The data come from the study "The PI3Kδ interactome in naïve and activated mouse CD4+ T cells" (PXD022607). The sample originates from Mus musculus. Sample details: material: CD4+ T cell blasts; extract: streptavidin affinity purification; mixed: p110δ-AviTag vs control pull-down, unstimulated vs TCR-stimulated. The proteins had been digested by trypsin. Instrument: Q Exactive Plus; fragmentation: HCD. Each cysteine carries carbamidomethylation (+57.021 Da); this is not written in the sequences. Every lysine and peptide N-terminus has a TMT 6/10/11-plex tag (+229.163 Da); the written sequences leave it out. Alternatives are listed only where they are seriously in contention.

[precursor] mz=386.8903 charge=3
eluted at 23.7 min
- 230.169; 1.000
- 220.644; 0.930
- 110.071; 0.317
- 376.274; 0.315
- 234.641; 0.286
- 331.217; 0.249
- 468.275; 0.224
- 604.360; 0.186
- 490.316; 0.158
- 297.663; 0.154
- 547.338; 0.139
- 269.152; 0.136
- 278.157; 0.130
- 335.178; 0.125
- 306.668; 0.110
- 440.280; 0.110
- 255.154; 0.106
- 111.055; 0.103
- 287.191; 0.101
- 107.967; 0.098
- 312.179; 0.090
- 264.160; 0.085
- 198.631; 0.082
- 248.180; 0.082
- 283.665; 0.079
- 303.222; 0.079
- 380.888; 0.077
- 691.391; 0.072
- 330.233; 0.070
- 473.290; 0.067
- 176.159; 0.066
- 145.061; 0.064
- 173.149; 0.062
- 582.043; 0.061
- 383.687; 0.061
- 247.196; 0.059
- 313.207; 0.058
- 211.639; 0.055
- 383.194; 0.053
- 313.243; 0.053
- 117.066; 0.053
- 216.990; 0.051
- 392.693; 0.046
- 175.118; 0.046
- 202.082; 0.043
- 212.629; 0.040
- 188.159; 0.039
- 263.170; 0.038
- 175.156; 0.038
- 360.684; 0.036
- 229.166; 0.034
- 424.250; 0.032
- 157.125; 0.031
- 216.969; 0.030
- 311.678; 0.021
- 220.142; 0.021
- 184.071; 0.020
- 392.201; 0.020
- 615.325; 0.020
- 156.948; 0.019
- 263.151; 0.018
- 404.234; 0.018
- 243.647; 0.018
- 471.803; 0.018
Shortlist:
1) THSGGNK [confident, 99%]
Modified residues: only the fixed ones
Molecular formula: C43[13C]8H85N13[15N]2O15
Calculated monoisotopic mass: 1157.6559 Da
Explained intensity: 60%
Cleavages seen: 6 of 6
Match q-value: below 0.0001
Measured neutral mass: 1157.649 Da
Order not shown by the fragments: none
Explained peaks: 376.274 [y1] | 490.316 [y2] | 547.338 [y3] | 604.360 [y4] | 691.391 [y5] | 331.217 [b1] | 468.275 [b2] | 234.641 [b2^2] | 278.157 [b3^2] | 306.668 [b4^2] | 335.178 [b5^2] | 392.201 [b6^2] | 473.290 [y2-17] | 269.152 [b3-18^2] | 297.663 [b4-18^2] | 383.194 [b6-18^2] | 383.687 [b6-17^2] | 303.222 [a1] | 440.280 [a2] | 380.888 [prec-18^3] | 117.066 [int SG-28] | 145.061 [int SG] | 184.071 [int SGG-18] | 202.082 [int SGG] | 110.071 [imm. H] | 230.169 [intact tag]